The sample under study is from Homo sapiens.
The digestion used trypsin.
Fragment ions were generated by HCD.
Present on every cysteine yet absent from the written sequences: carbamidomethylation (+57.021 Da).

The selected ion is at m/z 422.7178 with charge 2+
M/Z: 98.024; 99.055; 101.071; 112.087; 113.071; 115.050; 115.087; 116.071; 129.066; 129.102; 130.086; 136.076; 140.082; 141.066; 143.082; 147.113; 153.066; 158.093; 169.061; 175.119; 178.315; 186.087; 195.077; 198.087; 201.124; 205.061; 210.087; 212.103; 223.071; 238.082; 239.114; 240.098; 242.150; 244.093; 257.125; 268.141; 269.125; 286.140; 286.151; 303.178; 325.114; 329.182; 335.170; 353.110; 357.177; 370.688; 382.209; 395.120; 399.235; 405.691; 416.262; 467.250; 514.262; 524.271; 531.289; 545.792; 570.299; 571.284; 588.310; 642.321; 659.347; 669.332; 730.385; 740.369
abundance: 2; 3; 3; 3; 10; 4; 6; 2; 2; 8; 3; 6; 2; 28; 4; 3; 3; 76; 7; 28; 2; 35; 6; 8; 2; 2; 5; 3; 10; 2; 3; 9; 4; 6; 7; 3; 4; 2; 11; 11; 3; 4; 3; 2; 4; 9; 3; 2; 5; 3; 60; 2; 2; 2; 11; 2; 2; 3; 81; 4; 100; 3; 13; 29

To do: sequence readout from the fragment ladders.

Precursor m/z = 422.7178, charge = 2+, neutral mass = 843.421 Da.

y ladder (C-terminus first), start = water + proton (19.018):
y1 175.119: +156.101 = R
y2 303.178: +128.059 = Q
y3 416.262: +113.084 = L/I
y4 531.289: +115.027 = D
y5 588.310: +57.021 = G
y6 659.347: +71.037 = A
y7 730.385: +71.038 = A
MH+ exceeds the last y ion by 114.04, corresponding to N

b series read N-terminus first; origin at a proton (1.007):
b2 186.087: +185.080 = maybe A + N, or G + Q; order not shown
b3 257.125: +71.038 = A

The matched peptide reads NAAGDLQR and has a calculated mass of 843.420 Da. These steps cannot tell L from I.

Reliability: high
Fragment annotation:
- 101.071: imm(Q)
- 112.087: imm(R-NH3)
- 115.087: internal AA-CO
- 129.066: internal AG
- 143.082: internal AA
- 158.093: a2
- 169.061: b2-NH3
- 175.119: y1
- 186.087: b2
- 239.114: b3-H2O
- 240.098: b3-NH3
- 242.150: internal LQ
- 244.093: internal AGD
- 257.125: b3
- 286.140: internal GDL
- 286.151: y2-NH3
- 303.178: y2
- 357.177: internal DLQ
- 399.235: y3-NH3
- 416.262: y3
- 514.262: y4-NH3
- 531.289: y4
- 570.299: y5-H2O
- 571.284: y5-NH3
- 588.310: y5
- 642.321: y6-NH3
- 659.347: y6
- 730.385: y7